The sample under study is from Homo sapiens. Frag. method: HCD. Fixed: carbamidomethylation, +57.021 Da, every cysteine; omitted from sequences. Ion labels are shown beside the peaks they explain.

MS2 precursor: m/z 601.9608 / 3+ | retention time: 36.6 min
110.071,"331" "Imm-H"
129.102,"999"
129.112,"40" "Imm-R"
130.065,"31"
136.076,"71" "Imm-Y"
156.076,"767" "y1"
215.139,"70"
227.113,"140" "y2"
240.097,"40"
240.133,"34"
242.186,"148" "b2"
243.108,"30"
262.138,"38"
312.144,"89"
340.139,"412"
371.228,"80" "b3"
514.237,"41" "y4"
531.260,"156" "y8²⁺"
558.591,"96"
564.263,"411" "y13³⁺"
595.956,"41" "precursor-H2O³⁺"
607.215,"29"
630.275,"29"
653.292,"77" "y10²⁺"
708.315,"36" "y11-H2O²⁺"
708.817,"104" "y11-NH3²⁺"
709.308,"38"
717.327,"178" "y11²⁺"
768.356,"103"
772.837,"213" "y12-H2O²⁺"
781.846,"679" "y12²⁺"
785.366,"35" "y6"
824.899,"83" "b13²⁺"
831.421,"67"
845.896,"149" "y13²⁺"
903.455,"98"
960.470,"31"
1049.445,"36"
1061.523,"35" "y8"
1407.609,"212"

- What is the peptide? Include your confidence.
  IKEQEDYIRDWTAH, probability 0.99